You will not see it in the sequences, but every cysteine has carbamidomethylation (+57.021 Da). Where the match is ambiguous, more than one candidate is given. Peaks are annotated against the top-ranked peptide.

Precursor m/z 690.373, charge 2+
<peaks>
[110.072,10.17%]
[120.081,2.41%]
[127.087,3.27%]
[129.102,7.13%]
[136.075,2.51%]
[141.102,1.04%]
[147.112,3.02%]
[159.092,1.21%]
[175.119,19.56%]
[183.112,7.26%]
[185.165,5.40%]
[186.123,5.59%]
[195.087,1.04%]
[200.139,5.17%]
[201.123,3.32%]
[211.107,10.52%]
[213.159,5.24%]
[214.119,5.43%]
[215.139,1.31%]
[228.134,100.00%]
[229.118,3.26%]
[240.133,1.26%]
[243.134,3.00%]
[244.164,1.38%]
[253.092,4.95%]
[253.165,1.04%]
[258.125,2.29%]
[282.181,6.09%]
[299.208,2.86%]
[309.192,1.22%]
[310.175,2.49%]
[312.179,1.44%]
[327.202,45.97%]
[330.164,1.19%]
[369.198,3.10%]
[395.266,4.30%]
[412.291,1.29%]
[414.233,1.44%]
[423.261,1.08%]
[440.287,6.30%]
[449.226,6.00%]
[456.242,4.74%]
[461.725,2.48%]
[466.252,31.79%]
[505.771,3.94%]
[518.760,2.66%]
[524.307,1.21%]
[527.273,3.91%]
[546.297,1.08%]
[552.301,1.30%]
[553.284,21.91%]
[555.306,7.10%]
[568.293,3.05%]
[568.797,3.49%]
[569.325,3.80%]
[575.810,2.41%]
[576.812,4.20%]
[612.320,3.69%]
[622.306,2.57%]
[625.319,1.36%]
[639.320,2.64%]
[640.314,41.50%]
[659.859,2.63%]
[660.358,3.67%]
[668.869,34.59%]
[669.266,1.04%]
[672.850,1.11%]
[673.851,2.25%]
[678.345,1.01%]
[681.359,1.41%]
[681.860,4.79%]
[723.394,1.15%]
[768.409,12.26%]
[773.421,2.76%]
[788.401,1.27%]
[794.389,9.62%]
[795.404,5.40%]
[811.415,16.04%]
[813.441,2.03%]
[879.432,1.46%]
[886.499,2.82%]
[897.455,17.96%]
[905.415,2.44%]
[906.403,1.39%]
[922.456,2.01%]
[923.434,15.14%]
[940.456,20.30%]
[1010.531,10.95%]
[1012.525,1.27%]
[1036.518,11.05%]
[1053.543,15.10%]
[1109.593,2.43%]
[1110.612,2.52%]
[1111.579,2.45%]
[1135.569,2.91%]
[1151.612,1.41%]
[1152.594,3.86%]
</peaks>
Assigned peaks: 175.119 [y1 +R] | 312.179 [y2 +H] | 369.198 [y3 +G] | 466.252 [y4 +P] | 553.284 [y5 +S] | 640.314 [y6 +S] | 811.415 [y7 +K[Carbamyl]] | 940.456 [y8 +E] | 1053.543 [y9 +L] | 527.273 [y9^2+] | 576.812 [y10^2+ +V] | 228.134 [b2 +LN] | 327.202 [b3 +V] | 440.287 [b4 +L] | 569.325 [b5 +E] | 414.233 [b7^2+ +K[Carbamyl]S] | 449.226 [y4-NH3] | 622.306 [y6-H2O] | 794.389 [y7-NH3] | 922.456 [y8-H2O] | 923.434 [y8-NH3] | 461.725 [y8-H2O^2+] | 1036.518 [y9-NH3] | 518.760 [y9-NH3^2+] | 1135.569 [y10-NH3] | 568.293 [y10-NH3^2+] | 625.319 [y11-NH3^2+] | 211.107 [b2-NH3] | 309.192 [b3-H2O] | 310.175 [b3-NH3] | 423.261 [b4-NH3] | 552.301 [b5-NH3] | 723.394 [b6-NH3] | 897.455 [b8-NH3] | 200.139 [a2] | 299.208 [a3] | 412.291 [a4] | 681.359 [parent-H2O^2+] | 681.860 [parent-NH3^2+] | 185.165 [int(VL-CO)] | 186.123 [int(NV-CO)] | 195.087 [int(GH)] | 213.159 [int(VL)] | 214.119 [int(NV)] | 215.139 [int(LE-CO)] | 243.134 [int(LE)] | 456.242 [int(NVLE)] | 110.072 [immonium H] | 568.797 [y10-NH3^2+ 13C]
Proposed peptides:
1) LNVLEK[Carbamyl]SSPGHR [very high]
Formula: C58H98N20O19
Intensity explained: 73%
Source protein: Elongation factor 1-delta (EEF1D, P29692)
Protein positions: 112-123
Neutral mass: 1378.731 Da

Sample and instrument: The sample was sourced from Homo sapiens. Sample details: strain: LoVo. Peptides were generated by digestion with trypsin. Fragment ions were generated by HCD.